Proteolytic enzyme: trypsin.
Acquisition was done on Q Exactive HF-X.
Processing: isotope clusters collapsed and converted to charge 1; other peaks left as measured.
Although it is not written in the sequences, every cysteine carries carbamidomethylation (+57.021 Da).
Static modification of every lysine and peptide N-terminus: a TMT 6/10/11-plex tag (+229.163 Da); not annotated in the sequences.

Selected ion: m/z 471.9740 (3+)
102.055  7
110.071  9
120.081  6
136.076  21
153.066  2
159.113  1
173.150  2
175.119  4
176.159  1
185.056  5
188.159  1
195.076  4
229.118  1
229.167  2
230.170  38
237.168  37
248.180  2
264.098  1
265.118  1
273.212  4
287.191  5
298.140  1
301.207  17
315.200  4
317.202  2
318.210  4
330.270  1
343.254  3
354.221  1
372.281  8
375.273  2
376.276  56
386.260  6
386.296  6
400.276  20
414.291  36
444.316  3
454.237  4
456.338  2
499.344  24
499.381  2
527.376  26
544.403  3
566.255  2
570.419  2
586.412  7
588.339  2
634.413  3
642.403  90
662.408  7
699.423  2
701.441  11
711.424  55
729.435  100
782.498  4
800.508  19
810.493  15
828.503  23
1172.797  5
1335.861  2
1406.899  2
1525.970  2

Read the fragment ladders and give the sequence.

With m/z 471.9740 and charge 3+, the precursor has a neutral mass of 1412.900 Da.

b ladder, starting at 1.007 for a proton, read from the N-terminus:
b1 301.207: +300.200 = A with the terminal +229.16
b2 414.291: +113.084 = L/I
b3 527.376: +113.085 = L/I
b4 642.403: +115.027 = D
b5 729.435: +87.032 = S
b6 828.503: +99.068 = V
Beyond the last b ion, up to the whole peptide (MH+, less water): 567.39 = a gap, not read here

Result: ALLDSV[567.39 Da], incomplete where a mass is shown. L stands for leucine or isoleucine, which have the same mass.

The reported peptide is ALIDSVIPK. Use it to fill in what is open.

IPK(+229.16) accounts for the 567.39 gap (calc. 567.395).
The peptide's calculated mass is 1412.901 Da.

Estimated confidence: 99%
Fragment matches:
729.44: b5
642.40: b4
376.28: y1
711.42: b5-H2O
230.17: cleaved tag
237.17: y2²⁺
414.29: b2
527.38: b3
828.50: b6
800.51: a6
301.21: b1
810.49: b6-H2O
701.44: a5
586.41: y3
386.30: a2
273.21: a1
499.38: a3
229.12: int(ID)